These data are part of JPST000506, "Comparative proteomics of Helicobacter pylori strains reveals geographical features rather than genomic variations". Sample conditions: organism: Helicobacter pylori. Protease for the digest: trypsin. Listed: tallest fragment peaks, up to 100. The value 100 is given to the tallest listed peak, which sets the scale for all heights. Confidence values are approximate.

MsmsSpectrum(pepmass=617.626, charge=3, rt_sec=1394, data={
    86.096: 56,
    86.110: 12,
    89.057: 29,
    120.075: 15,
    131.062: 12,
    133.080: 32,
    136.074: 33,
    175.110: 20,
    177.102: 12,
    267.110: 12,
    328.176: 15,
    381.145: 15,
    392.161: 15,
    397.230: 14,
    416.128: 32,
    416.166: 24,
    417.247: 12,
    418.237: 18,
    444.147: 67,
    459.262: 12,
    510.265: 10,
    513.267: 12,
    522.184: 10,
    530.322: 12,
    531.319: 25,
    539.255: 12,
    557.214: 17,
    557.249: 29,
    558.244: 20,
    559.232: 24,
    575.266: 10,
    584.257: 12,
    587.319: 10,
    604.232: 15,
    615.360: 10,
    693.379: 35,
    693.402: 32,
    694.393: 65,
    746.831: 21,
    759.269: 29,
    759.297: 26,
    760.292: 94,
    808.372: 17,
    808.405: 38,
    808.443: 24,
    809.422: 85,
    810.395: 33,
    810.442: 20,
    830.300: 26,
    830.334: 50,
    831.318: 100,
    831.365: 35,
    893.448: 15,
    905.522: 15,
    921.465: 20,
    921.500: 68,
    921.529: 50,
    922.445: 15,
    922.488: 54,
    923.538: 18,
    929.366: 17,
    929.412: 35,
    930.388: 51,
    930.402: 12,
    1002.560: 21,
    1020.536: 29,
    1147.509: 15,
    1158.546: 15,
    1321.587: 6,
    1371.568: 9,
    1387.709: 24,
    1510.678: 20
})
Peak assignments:
m/z 417.25: y3 +IER
m/z 530.32: y4 +I
m/z 693.40: y5 +Y
m/z 808.41: y6 +D
m/z 921.50: y7 +L
m/z 760.29: b7
m/z 831.32: b8 +A
m/z 930.39: b9 +V
m/z 1321.59: b12 +LDY
m/z 1002.56: y8-H2O
m/z 86.10: L/I immonium
m/z 136.07: Y immonium
Call: M(+15.99)ADQ(-17.03)ISDAVLDYIIER
Posterior probability: 30%
Alternative assignments: anything else, 70%
Measured neutral mass: 1849.856 Da